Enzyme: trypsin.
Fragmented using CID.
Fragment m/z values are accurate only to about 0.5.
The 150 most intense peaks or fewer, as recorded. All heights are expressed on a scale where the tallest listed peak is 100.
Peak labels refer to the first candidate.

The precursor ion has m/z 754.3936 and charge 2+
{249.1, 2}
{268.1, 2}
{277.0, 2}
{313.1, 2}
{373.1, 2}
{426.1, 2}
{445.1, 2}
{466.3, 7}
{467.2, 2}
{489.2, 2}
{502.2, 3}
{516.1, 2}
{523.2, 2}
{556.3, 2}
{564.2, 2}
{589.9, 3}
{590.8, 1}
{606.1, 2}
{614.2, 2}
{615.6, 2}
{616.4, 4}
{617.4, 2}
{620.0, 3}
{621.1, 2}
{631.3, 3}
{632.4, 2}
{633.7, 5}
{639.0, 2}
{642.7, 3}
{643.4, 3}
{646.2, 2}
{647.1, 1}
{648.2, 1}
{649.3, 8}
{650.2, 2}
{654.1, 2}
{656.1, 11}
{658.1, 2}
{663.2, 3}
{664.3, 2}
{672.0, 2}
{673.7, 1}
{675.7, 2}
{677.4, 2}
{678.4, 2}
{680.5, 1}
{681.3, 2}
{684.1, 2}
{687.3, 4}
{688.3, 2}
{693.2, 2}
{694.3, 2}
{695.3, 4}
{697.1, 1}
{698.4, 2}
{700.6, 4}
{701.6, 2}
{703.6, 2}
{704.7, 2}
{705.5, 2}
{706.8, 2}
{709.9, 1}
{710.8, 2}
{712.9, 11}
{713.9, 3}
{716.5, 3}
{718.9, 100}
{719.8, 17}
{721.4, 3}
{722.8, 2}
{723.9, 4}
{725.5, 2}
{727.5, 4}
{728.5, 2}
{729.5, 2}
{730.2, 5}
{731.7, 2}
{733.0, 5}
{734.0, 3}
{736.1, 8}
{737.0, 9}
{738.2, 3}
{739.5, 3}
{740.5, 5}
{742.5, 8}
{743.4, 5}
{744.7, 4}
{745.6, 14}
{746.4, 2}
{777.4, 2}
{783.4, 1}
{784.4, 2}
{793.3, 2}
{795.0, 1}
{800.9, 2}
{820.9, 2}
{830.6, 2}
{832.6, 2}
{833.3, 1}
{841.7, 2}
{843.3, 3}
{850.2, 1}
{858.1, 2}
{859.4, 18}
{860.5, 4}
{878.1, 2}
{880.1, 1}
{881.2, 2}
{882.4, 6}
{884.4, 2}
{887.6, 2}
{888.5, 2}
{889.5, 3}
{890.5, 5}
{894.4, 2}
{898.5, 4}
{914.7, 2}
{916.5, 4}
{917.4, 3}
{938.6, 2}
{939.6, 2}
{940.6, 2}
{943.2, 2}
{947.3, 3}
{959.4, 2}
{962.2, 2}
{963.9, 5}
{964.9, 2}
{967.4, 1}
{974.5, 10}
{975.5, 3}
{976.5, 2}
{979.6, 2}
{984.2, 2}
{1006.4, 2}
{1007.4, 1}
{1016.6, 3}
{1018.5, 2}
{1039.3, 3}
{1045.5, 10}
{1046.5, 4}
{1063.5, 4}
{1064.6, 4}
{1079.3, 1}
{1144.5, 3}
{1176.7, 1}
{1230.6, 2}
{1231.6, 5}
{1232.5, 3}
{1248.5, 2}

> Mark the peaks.
mz,ion
277.0,b2
445.1,b4-18
502.2,y4
516.1,b5-18
649.3,b6 or y5
745.6,precursor-18^2
859.4,b8 or y7
974.5,y8
975.5,y8+i
1045.5,y9
1046.5,y9+i

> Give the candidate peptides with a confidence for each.
FESVADPLFNQLK
Confidence: firm, 98%

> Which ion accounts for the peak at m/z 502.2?
The peak at m/z 502.2 is the ion y4, which here means the last 4 residues (NQLK), charge 1+.

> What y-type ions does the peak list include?
y4, y8 and y9.

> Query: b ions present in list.
b2.